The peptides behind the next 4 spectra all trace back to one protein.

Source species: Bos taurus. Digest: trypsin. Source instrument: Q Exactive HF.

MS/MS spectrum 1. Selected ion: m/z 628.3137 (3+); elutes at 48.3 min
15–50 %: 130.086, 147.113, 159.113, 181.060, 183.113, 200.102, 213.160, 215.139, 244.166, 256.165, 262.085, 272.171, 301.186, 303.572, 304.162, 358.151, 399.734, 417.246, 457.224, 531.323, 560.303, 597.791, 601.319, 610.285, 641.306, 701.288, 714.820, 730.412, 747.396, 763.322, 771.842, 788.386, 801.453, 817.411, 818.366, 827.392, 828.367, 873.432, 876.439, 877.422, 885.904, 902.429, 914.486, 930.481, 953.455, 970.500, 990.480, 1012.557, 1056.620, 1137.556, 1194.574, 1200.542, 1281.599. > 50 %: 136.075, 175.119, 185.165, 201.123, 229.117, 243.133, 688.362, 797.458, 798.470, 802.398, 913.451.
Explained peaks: immonium Y (136.075); y1 (175.119); a2 (185.165); b2 (213.160); y2 (304.162); int YGH (358.151); y3 (417.246); b8 2+ (457.224); y4 (560.303); y5 (688.362); y6 (802.398); y7 (873.432); b8 (913.451); y8-NH3 (953.455); y8 (970.500); y10 (1200.542)
Likeliest peptide: IVYGHLDDPANQE(+14.02)IER (strong, 90%)

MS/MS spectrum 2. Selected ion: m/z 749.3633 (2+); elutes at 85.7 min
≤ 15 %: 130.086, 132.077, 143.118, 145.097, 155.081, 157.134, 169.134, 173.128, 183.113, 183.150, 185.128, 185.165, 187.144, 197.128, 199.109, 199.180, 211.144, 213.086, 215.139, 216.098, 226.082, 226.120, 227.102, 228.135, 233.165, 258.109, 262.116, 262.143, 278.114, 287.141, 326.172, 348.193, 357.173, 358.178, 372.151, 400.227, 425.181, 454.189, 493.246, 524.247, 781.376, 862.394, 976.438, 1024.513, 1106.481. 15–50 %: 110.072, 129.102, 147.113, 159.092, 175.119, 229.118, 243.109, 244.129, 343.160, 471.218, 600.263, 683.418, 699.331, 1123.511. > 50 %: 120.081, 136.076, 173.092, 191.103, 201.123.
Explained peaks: immonium F (120.081); immonium Y (136.076); int LA-CO (157.134); y2-H2O (173.092); int LA (185.128); y2 (191.103); a2 (201.123); int IN (228.135); b2 (229.118); int NQ (243.109); y3-H2O (244.129); int QE (258.109); y3 (262.143); int YN (278.114); b3 (343.160); int NQE (372.151); int YNF (425.181); b4-NH3 (454.189); b4 (471.218); int VYNF (524.247); b5 (600.263); b6 (699.331); b7 (862.394); b8 (976.438); b9-NH3 (1106.481); b9 (1123.511)
Likeliest peptide: DINQEVYNFLATA (very strong, 99%)

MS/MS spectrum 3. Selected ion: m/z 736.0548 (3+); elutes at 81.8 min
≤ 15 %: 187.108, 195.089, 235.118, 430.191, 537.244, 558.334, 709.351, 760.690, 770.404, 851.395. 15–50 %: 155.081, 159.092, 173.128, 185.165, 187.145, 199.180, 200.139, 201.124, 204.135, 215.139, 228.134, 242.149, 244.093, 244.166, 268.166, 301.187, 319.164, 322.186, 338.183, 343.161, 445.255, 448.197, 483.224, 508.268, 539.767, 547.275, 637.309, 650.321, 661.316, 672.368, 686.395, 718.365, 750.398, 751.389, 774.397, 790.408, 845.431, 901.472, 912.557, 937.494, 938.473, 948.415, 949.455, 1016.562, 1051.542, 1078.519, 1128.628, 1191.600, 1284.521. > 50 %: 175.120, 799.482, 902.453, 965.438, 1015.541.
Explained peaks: int IS-CO (173.128); y2-NH3 (187.108); b2 (195.089); int NI-CO (200.139); int IS (201.124); y2 (204.135); int NI (228.134); int IGA (242.149); y3 (319.164); int LDN (343.161); y4-H2O (430.191); y4 (448.197); b9 2+ (483.224); y10 2+ (508.268); b5 (537.244); b10 2+ (539.767); y5 (547.275); b6 (650.321); y6 (661.316); b13-H2O 2+ (672.368); y15-NH3 2+ (770.404); y7 (774.397); y8 (845.431); b8 (851.395); y9 (902.453); b9-NH3 (948.415); b9 (965.438); y10 (1015.541); b10 (1078.519); y11 (1128.628); b11 (1191.600)
Likeliest peptide: GHLDNISNNLLIGAINVEN(+0.98)GK (very strong, 98%)

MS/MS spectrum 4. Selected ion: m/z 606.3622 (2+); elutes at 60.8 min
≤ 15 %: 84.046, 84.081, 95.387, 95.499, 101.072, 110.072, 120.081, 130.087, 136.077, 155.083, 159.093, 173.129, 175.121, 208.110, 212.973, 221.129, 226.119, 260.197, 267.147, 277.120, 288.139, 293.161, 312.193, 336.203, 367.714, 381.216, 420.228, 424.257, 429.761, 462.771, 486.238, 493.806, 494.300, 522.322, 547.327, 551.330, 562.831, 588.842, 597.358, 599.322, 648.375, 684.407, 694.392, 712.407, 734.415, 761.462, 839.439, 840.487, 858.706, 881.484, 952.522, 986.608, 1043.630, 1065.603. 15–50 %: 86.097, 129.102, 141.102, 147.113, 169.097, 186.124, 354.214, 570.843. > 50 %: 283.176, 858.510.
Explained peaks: immonium K-NH3 (84.081); immonium L/I (86.097); y1-H2O (129.102); y1-NH3 (130.087); a2 (141.102); y1 (147.113); int PG (155.083); b2 (169.097); int GK (186.124); b3-H2O (208.110); b3 (226.119); y2 (260.197); int PGK (283.176); int C(+71.04)I (288.139); int PLT (312.193); b4-H2O (336.203); b4 (354.214); b8 2+ (420.228); y7 2+ (429.761); int PLTC(+71.04) (486.238); y8 2+ (493.806); y9 2+ (522.322); y4 (547.327); y10 2+ (570.843); prec-H2O 2+ (597.358); int PLTC(+71.04)I (599.322); y5 (648.375); int PLTC(+71.04)II (712.407); y6 (761.462); b8 (839.439); y7 (858.510); b9 (952.522); y8 (986.608); y9 (1043.630); b10 (1065.603)
Likeliest peptide: APGKPLTC(+71.04)IIK (very strong, 99%)

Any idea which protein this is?
Aconitate hydratase, mitochondrial (ACO2, P20004).

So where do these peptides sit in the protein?
IVYGHLDDPANQEIER (69-84), DINQEVYNFLATA (145-157), GHLDNISNNLLIGAINVENGK (608-628), APGKPLTCIIK (733-743).

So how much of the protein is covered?
Coverage 8% (61/780 residues).